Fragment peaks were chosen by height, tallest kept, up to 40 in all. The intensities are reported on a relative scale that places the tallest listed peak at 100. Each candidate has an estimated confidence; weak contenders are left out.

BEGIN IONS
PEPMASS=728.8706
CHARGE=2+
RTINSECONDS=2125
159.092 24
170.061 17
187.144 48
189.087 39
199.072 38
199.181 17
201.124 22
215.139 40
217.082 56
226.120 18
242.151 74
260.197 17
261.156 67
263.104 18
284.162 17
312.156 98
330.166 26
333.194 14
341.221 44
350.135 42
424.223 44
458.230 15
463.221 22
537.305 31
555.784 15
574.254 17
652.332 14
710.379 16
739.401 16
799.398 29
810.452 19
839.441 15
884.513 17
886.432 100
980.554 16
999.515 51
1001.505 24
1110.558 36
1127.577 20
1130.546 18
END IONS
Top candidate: DTLQLSFDLYNK 0.99
PTMs: none; Formula: C66H101N15O22; Mass error: +1.4 ppm; Explained intensity: 74%; Cleavages seen: 9 of 11; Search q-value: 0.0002
Matched peaks:
  261.16 y2
  424.22 y3
  537.31 y4
  652.33 y5
  799.40 y6
  886.43 y7
  999.52 y8
  1127.58 y9
  217.08 b2
  330.17 b3
  458.23 b4
  1110.56 y9-NH3
  555.78 y9-NH3(2+)
  199.07 b2-H2O
  312.16 b3-H2O
  189.09 a2
  187.14 TL-CO internal
  201.12 LS internal
  215.14 TL internal
  242.15 LQ internal
  263.10 FD internal
  350.14 SFD internal
  463.22 LSFD internal

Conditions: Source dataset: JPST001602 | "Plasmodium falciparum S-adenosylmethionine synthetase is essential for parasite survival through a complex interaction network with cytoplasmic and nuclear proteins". Experimental condition: organism: Plasmodium falciparum; strain: NF54; extract: streptavidin pull-down of biotinylated proteins; method: nanoLC-MS/MS Orbitrap Exploris 480 DDA positive mode. Digestion of the proteins employed trypsin. MS2 fragmentation method: HCD.